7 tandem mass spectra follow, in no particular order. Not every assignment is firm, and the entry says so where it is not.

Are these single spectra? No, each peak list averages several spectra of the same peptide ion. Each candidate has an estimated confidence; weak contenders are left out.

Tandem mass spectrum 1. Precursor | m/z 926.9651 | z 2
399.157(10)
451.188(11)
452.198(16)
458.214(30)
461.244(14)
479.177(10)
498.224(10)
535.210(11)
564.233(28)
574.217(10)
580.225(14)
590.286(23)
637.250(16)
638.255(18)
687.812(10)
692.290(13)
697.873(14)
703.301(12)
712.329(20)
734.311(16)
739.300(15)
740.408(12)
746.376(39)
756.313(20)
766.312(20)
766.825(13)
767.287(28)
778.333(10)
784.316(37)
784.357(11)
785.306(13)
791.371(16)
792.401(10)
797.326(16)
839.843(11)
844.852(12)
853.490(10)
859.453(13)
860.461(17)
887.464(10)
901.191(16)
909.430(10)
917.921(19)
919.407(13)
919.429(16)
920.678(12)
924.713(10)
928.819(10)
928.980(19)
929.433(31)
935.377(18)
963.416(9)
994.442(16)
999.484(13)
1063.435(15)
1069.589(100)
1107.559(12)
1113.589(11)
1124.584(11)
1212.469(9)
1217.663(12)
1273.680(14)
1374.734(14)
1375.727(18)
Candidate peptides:
1. NSGGYTGFPILGVEWQK (prob. 99%)
Calculated monoisotopic mass: 1851.9155 Da
Peak annotations:
y9: 1069.589
y6: 746.376
b8: 784.316
b8-NH3: 767.287
y4: 590.286
b8-H2O: 766.312
a8: 756.313
y12 13C: 1375.727
b7: 637.250
b10: 994.442
y3: 461.244
b6: 580.225
y11: 1273.680
y12: 1374.734
y7: 859.453
b8 13C: 785.306
a5: 451.188
b5: 479.177

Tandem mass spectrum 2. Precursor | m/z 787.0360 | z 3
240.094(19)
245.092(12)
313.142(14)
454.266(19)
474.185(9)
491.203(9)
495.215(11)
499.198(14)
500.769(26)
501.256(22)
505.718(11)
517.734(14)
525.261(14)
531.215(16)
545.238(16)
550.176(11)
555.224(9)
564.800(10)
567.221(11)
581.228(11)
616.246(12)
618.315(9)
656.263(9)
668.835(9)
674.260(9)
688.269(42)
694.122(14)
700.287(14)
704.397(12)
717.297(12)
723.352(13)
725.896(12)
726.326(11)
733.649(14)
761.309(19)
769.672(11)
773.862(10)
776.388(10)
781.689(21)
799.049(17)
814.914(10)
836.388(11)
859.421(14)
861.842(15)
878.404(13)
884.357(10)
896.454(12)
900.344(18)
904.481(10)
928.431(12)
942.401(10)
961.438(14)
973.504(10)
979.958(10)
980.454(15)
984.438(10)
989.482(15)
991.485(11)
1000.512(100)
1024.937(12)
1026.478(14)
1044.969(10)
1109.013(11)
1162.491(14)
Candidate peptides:
1. NELESDPDPYAQPAEQVELSK (prob. 60%)
2. something unlisted (prob. 40%)
Peak annotations:
y9: 1000.512
b6: 688.269
y9^2+: 500.769
b8: 900.344
internal PAEQV: 525.261
y17-H2O^2+: 928.431
y15^2+: 836.388
y10^2+: 564.800
b5-H2O: 555.224

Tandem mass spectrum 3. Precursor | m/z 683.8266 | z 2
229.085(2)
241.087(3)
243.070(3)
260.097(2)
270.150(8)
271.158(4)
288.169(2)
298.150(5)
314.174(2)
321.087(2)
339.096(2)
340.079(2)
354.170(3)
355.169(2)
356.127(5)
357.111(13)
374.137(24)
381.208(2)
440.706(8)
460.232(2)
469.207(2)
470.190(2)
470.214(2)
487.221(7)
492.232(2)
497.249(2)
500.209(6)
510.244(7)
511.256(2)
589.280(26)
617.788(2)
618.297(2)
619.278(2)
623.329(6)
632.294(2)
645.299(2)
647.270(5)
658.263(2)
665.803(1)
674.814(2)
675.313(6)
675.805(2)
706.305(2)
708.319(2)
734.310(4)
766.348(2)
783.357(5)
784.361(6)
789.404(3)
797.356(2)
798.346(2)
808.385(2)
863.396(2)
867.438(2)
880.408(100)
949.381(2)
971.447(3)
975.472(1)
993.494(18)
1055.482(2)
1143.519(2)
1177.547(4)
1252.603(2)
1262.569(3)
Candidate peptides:
1. NGW[Oxidation]IPC[Carbamidomethyl]LEFSK (prob. 99%)
Calculated monoisotopic mass: 1365.6387 Da | From protein: Ribulose bisphosphate carboxylase small subunit, chloroplastic (RBCS, P05348) | Residues: 83-93
Peak annotations:
y7: 880.408
y9-H2O^2+: 589.280
b3: 374.137
y8: 993.494
b3-NH3: 357.111
y7^2+: 440.706
b4: 487.221
y4: 510.244
internal PC[Carbamidomethyl]LE: 500.209
y5: 623.329
b3-H2O: 356.127
y6: 783.357
internal PC[Carbamidomethyl]LEF: 647.270
y9-H2O: 1177.547
internal PC[Carbamidomethyl]LEFS: 734.310
y3: 381.208
y4 13C: 511.256
y10-H2O^2+ 13C: 618.297
prec-H2O^2+: 674.814
internal GW[Oxidation]: 260.097
y8^2+: 497.249
y10-H2O^2+: 617.788
b4-NH3: 470.190
y4-H2O: 492.232
b4-H2O: 469.207
y8-H2O: 975.472

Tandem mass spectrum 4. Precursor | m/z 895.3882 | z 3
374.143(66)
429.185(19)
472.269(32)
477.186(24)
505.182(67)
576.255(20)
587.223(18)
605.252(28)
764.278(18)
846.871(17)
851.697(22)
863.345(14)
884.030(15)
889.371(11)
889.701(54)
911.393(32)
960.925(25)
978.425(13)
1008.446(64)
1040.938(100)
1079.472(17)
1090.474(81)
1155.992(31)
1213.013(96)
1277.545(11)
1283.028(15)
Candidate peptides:
1. MQNMVC[Carbamidomethyl]VETMMHLTC[Carbamidomethyl]TNMPVEK (prob. 90%)
Calculated monoisotopic mass: 2683.1429 Da | From protein: Methylenetetrahydrofolate reductase (NADH) 1 (Q9SE94) | Residues: 70-91
Peak annotations:
y17^2+: 1040.938
y20^2+: 1213.013
y18^2+: 1090.474
b4: 505.182
b3: 374.143
prec-NH3^3+: 889.701
y15^2+: 911.393
y4: 472.269
y19^2+: 1155.992
y16^2+: 960.925
a4: 477.186
y21^3+: 851.697
b5-NH3: 587.223
b6: 764.278
y9: 1079.472
y14^2+: 846.871
b7: 863.345
y8: 978.425
prec-H2O^3+: 889.371

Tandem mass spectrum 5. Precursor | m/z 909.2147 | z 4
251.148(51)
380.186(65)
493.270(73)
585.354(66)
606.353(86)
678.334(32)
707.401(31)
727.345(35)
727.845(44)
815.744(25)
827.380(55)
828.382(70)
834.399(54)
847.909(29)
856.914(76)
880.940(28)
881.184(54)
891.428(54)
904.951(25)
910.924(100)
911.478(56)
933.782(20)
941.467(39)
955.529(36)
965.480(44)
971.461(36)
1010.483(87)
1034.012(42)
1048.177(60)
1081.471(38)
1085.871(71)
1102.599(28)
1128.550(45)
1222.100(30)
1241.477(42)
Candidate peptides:
1. LHELITEEQVFDLSVVKPSDFVHHGLSC[Carbamidomethyl]LER (prob. 90%)
Calculated monoisotopic mass: 3632.8297 Da
Peak annotations:
b5: 606.353
b4: 493.270
b3: 380.186
y14^2+: 827.380
y30^4+ 13C: 881.184
y15^2+: 891.428
y7: 834.399
b2: 251.148
y29^3+: 1128.550
b12^2+: 727.845
b8: 965.480
y18^2+: 1034.012
y8: 971.461
b6: 707.401
y30^4+: 880.940
prec-NH3^4+: 904.951

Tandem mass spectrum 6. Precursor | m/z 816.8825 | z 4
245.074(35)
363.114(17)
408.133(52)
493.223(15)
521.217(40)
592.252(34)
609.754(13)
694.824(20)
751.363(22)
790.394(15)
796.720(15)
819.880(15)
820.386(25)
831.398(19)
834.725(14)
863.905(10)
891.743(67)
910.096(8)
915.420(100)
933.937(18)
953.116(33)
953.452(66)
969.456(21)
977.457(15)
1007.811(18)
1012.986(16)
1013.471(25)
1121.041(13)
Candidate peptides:
1. N[Deamidated]EYLAGDDFTLADLSHLPNSHYIVNSSDR (prob. 90%)
Calculated monoisotopic mass: 3263.5007 Da
Peak annotations:
y25^3+: 915.420
y24^3+: 891.743
y8: 953.452
b3: 408.133
b4: 521.217
b2: 245.074
b5: 592.252
y26^3+: 953.116
y14^2+ 13C: 820.386
y18^2+ 13C: 1013.471
y13^2+: 751.363
y12^2+: 694.824
y18^2+: 1012.986
y7: 790.394
y14^2+: 819.880
y17^2+: 977.457
a4: 493.223

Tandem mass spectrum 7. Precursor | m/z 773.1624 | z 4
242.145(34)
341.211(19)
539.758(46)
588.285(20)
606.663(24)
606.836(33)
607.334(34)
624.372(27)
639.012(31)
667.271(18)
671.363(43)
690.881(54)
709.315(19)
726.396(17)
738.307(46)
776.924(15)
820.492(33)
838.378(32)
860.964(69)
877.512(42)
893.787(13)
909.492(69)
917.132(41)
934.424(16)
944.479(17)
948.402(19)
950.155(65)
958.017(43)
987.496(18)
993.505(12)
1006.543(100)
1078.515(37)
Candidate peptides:
1. LQVADNATHQPPPPATAPAPTHGPVPAALPR (prob. 90%)
Calculated monoisotopic mass: 3088.6207 Da
Peak annotations:
y21^2+: 1006.543
y19^2+: 909.492
y18^2+: 860.964
y29^3+: 950.155
y14^2+: 690.881
b10^2+: 539.758
y20^2+: 958.017
y21^3+: 671.363
y9: 877.512
y28^3+: 917.132
b10: 1078.515
b2: 242.145
y12^2+ 13C: 607.334
y8: 820.492
y12^2+: 606.836
y20^3+: 639.012
y6: 624.372
y19^3+: 606.663
b11^2+: 588.285
b3: 341.211
y15^2+: 726.396
y16^2+: 776.924

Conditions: This sample is of Zea mays origin. Fragment ions were generated by CID.